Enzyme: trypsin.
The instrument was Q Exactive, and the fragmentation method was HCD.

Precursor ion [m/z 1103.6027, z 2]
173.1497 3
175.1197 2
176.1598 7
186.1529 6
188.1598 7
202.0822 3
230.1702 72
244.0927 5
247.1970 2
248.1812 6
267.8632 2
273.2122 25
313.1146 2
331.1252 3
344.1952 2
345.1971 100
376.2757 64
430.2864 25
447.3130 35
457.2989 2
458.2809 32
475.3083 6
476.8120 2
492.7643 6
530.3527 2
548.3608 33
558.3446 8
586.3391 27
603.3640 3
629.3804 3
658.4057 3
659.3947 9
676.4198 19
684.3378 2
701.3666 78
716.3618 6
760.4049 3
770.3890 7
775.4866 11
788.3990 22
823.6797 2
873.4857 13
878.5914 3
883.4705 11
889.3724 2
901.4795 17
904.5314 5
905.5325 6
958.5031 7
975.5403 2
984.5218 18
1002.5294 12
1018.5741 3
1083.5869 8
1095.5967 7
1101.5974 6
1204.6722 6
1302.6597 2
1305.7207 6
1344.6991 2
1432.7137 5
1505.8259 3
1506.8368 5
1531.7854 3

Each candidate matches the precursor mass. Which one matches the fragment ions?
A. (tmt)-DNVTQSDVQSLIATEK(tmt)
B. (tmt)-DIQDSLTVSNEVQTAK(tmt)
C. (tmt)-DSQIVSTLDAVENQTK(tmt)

Candidate B: (tmt)-DIQDSLTVSNEVQTAK(tmt).

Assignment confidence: 99%
Peak identities: 345.20 is b1, 701.37 is b4, 230.17 is tag ion, 376.28 is y1, 447.31 is y2, 548.36 is y3, 458.28 is b2, 586.34 is b3, 430.29 is a2, 788.40 is b5, 676.42 is y4, 984.52 is b7-H2O, 901.48 is b6, 873.49 is a6, 1002.53 is b7, 775.49 is y5, 883.47 is b6-H2O, 659.39 is y4-NH3, 558.34 is a3, 1083.59 is b8-H2O, 770.39 is b5-H2O, 1204.67 is y9, 905.53 is y6 M+1, 1305.72 is y10, 1101.60 is b8, 904.53 is y6, 244.09 is int. QD, 1506.84 is y12 M+1, 331.13 is int. QDS, 1505.83 is y12, 1018.57 is y7, 202.08 is int. SN, 760.40 is a5, 658.41 is y4-H2O, 313.11 is int. QDS-H2O, 530.35 is y3-H2O, 684.34 is b4-NH3